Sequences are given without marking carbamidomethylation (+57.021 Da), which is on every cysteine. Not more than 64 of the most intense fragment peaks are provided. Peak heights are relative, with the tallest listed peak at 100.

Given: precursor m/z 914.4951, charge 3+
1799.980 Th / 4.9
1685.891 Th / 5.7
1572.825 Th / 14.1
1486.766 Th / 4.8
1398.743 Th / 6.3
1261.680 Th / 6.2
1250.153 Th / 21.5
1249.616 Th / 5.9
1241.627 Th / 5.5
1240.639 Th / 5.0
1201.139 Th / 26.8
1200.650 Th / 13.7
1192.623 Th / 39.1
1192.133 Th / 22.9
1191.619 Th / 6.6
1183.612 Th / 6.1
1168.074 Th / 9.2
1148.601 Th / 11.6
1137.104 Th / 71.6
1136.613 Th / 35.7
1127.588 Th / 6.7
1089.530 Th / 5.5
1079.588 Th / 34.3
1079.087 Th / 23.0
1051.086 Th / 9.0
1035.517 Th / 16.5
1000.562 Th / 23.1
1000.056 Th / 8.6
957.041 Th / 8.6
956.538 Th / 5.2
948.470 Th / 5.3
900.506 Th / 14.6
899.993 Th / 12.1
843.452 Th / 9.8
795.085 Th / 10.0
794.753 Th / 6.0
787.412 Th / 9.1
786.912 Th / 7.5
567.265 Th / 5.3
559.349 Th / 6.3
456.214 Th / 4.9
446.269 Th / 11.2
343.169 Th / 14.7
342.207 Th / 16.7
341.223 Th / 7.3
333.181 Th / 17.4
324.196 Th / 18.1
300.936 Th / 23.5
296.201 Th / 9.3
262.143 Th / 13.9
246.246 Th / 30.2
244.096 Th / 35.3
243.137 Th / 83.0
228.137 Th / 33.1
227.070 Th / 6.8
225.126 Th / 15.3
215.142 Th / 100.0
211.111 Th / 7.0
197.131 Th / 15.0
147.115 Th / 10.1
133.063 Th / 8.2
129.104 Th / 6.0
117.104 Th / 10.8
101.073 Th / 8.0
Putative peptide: EIVQDGTSILISSHLLSEMELLADK
Conf.: 99%
Chemical formula: C119H201N29O42S | Calculated mass: 2740.4205 Da | Precursor error: +15.7 ppm | Explained intensity: 71% | Bonds covered: 19 of 24 | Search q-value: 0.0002 | Organism: Carnobacterium maltaromaticum | Observed mass: 2740.463 Da | Order not fixed by the main ion series: E1-I2, G6-T7, E18-E20
What each peak is: {"147.12": "y(1)", "262.14": "y(2)", "333.18": "y(3)", "446.27": "y(4)", "559.35": "y(5)", "948.47": "y(8)", "1035.52": "y(9)", "1148.60": "y(10)", "1261.68": "y(11)", "1398.74": "y(12)", "1572.83": "y(14)", "786.91": "y(14)^2", "1685.89": "y(15)", "843.45": "y(15)^2", "899.99": "y(16)^2", "956.54": "y(17)^2", "1000.06": "y(18)^2", "1079.09": "y(20)^2", "1136.61": "y(21)^2", "1200.65": "y(22)^2", "1250.15": "y(23)^2", "243.14": "b(2)", "342.21": "b(3)", "129.10": "y(1)-H2O", "1127.59": "y(21)-H2O^2", "1191.62": "y(22)-H2O^2", "1192.13": "y(22)-NH3^2", "225.13": "b(2)-H2O", "324.20": "b(3)-H2O", "215.14": "a(2)", "228.14": "internal VQ", "244.10": "internal QD", "341.22": "internal IVQ", "101.07": "imm(Q)", "787.41": "y(14)^2 13C", "957.04": "y(17)^2 13C", "1079.59": "y(20)^2 13C", "1137.10": "y(21)^2 13C"}

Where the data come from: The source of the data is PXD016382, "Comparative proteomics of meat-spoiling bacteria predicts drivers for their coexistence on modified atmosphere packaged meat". Recorded for this sample: material: bacterial cells; medium: meat simulation medium; time: exponential growth phase. Protein digestion was performed with trypsin. Fragment spectra were generated by HCD and measured on Q Exactive HF-X.